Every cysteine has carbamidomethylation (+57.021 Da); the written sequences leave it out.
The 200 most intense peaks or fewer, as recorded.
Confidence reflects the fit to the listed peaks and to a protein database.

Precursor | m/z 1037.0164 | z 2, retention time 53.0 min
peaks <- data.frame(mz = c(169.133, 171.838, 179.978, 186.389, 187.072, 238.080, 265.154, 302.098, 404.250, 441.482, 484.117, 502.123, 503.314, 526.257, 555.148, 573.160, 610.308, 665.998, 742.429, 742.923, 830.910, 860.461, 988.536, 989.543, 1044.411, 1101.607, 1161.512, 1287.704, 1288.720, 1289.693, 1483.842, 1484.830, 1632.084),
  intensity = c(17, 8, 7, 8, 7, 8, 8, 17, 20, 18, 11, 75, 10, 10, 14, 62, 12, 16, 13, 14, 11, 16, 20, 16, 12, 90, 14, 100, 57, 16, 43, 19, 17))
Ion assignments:
y4: 404.250
y5: 503.314
y8: 860.461
y9: 988.536
y10: 1101.607
y12: 1287.704
y14: 1483.842
y14++: 742.429
b4-NH3: 502.123
b5-NH3: 573.160
internal DA: 187.072
internal N[Deamidated]DA: 302.098
y9 isotope: 989.543
Call: QCN[Deamidated]DAPVSVLQEDIVGSLK, good
Molecular formula: C87H145N23O33S | Theoretical neutral mass: 2072.0096 Da | Intensity explained: 62% | Cleavages seen: 7 of 18 | Measured neutral mass: 2072.018 Da | Order taken from the database: Q1-A5, P6-V7, S8-V9, E12-I14, G16-K19

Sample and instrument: Sample source (organism): Homo sapiens. Sample conditions: run type: fraction series; strain: Hep3B; material: cells; health: hepatocellular carcinoma; method: Q Exactive, data-dependent LC-MS/MS; fraction: fraction 3. How were the ions fragmented? By HCD.